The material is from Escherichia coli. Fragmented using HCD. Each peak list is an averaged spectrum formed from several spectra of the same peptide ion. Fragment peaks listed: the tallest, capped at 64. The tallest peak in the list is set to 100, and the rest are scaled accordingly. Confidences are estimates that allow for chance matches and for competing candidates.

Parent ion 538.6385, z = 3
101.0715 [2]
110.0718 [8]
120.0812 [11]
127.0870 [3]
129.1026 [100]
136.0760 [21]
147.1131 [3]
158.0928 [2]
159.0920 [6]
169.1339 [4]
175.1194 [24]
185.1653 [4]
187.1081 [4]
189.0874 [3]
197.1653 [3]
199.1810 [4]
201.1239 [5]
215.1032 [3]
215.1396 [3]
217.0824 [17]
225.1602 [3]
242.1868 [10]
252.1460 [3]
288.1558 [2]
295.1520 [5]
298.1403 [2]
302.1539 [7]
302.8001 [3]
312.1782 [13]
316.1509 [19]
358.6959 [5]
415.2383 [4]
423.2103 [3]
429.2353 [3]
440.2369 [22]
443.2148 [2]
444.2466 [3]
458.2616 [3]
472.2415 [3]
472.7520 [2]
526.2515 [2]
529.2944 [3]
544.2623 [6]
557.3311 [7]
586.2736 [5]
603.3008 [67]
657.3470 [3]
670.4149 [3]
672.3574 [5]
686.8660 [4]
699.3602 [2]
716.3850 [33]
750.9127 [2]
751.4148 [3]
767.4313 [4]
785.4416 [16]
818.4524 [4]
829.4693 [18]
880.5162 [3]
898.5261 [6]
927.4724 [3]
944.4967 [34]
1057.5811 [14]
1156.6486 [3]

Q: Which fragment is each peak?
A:
y1+ 175.1194
y2+ 312.1782
y3+ 440.2369
y4+ 603.3008
y4++ 302.1539
y5+ 716.3850
y5++ 358.6959
y6+ 829.4693
y6++ 415.2383
y7+ 944.4967
y7++ 472.7520
y8+ 1057.5811
y8++ 529.2944
y9+ 1156.6486
y11++ 686.8660
y12++ 750.9127
b2+ 242.1868
b4+ 458.2616
b5+ 557.3311
b6+ 670.4149
b7+ 785.4416
b8+ 898.5261
y1-NH3+ 158.0928
y2-NH3+ 295.1520
y3-NH3+ 423.2103
y4-NH3+ 586.2736
y5-NH3+ 699.3602
y7-NH3+ 927.4724
b2-NH3+ 225.1602
b7-H2O+ 767.4313
b8-H2O+ 880.5162
int(DV-CO) 187.1081
int(TD-CO) 189.0874
int(DV) 215.1032
int(TD) 217.0824
int(TDV-H2O) 298.1403
int(TDV) 316.1509
int(TDVI) 429.2353
int(DVID) 443.2148
int(KTDV) 444.2466
Imm-Q 101.0715
Imm-H 110.0718
Imm-Y 136.0760
y12++ isotope 751.4148

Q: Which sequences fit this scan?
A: {"LKTDVIDLLYQHR": 0.99}

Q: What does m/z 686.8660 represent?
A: m/z: 686.8660 | Ion: y11++ | Description: the last 11 residues (TDVIDLLYQHR), charge 2+

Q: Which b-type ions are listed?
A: b2, b4, b5, b6, b7 and b8.

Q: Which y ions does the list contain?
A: y1, y2, y3, y4, y5, y6, y7, y8, y9, y11 and y12.